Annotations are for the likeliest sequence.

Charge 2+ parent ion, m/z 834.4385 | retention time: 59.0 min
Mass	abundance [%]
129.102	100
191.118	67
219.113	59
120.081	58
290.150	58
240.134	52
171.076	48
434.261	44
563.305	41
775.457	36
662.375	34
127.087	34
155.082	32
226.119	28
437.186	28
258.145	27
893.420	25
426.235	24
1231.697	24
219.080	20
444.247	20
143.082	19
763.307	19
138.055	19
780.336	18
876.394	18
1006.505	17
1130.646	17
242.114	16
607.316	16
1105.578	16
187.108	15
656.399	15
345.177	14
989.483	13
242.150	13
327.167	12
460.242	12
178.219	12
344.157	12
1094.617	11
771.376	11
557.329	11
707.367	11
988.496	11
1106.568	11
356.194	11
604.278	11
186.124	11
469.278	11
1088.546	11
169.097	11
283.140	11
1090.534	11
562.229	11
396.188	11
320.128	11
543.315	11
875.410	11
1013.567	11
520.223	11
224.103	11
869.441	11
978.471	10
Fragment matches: imm F (120.08), int. SV-18 (169.10), int. SV (187.11), a2 (191.12), int. AM(ox) (219.08), b2 (219.11), int. EK-18 (240.13), int. QI (242.15), int. EK (258.15), b3 (290.15), int. AM(ox)T (320.13), int. EKS-18 (327.17), int. TNQ (344.16), int. EKS (345.18), int. NQI (356.19), y4 (434.26), b4 (437.19), int. VEKS (444.25), int. NQIL (469.28), b5-18 (520.22), y5 (563.31), y6 (662.38), b7-17 (763.31), y7 (775.46), b7 (780.34), b8-18 (875.41), b8-17 (876.39), b8 (893.42), b9-18 (988.50), b9-17 (989.48), b9 (1006.51), b10-17 (1088.55), b10 (1105.58), y10 (1130.65), y11 (1231.70)
Proposed peptide: AFAM(ox)TNQILVEKSVT
Est. probability: 0.99
PTMs: oxidation on M4
Chemical formula: C73H122N18O24S
Error: +1.5 ppm
Bonds covered: 9 of 14

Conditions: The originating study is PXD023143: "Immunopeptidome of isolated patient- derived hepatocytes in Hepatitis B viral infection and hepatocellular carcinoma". The specimen is from Homo sapiens. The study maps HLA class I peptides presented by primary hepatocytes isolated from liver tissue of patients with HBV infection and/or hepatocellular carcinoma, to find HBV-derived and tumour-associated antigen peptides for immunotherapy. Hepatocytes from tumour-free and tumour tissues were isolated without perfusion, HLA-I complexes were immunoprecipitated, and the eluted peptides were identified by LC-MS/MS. Experimental condition: extract: HLA-I bound peptides (immunoprecipitation). The peptides went into the measurement without being digested by a protease. The spectra come from Orbitrap Fusion Lumos, and fragmentation was by HCD.